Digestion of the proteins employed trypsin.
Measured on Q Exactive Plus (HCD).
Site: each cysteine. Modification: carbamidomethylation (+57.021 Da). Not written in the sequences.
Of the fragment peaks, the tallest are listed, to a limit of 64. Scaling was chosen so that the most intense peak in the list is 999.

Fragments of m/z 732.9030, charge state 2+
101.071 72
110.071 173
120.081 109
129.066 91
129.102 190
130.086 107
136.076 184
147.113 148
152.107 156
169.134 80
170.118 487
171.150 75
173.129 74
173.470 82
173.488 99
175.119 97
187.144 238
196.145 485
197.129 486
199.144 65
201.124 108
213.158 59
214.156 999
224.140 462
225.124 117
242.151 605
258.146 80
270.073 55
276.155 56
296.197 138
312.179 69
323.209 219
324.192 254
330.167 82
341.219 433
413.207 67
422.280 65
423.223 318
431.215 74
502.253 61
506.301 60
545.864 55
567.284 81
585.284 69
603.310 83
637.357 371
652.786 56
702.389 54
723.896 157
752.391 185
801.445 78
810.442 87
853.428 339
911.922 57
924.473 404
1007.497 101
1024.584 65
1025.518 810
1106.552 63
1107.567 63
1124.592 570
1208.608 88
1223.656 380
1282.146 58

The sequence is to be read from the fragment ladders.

For the precursor at m/z 732.9030 in charge state 2+, the neutral mass is 1463.791 Da.

y ladder (C-terminus first), start = water + proton (19.018):
y1 147.113: +128.095 = K
y2 276.155: +129.042 = E
y3 423.223: +147.068 = F
y ion 637.357: +214.134 = a gap that may be L/I + T (this step gives no order)
y ion 752.391: +115.034 = D
y ion 853.428: +101.037 = T
y ion 924.473: +71.045 = A
y ion 1025.518: +101.045 = T
y ion 1124.592: +99.074 = V
y ion 1223.656: +99.064 = V
Between the last y ion and the whole peptide (MH+): 241.14 = a gap that may be L/I + Q (this step gives no order)

The b ladder begins at 1.007 (a proton) and is read from the N-terminus:
b2 242.151: +241.144 = a gap that may be L/I + Q (this step gives no order)
b3 341.219: +99.068 = V

These singly charged ions give only part of the sequence: [241.144 Da]VVTATD[214.134 Da]FEK.

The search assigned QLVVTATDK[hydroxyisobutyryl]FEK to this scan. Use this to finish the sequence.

QL accounts for the 241.144 gap (calc. 241.143).
K[hydroxyisobutyryl] accounts for the 214.134 gap (calc. 214.132).
Peptide mass: 1463.787 Da (calculated).

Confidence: 0.90
Peak labels:
147.113: y1
276.155: y2
423.223: y3
637.357: y4
752.391: y5
853.428: y6
924.473: y7
1025.518: y8
1124.592: y9
1223.656: y10
242.151: b2
341.219: b3
129.102: y1-H2O
130.086: y1-NH3
258.146: y2-H2O
1007.497: y8-H2O
1107.567: y9-NH3
224.140: b2-H2O
225.124: b2-NH3
323.209: b3-H2O
324.192: b3-NH3
422.280: b4-H2O
810.442: b8-H2O
1024.584: b9-H2O
101.071: a1
214.156: a2
723.896: prec-H2O^2
171.150: int VV-CO
173.129: int VT-CO
199.144: int VV
201.124: int VT
213.158: int LV
330.167: int DK[hydroxyisobutyryl]
413.207: int TDK[hydroxyisobutyryl]-H2O
431.215: int TDK[hydroxyisobutyryl]
502.253: int ATDK[hydroxyisobutyryl]
120.081: immonium F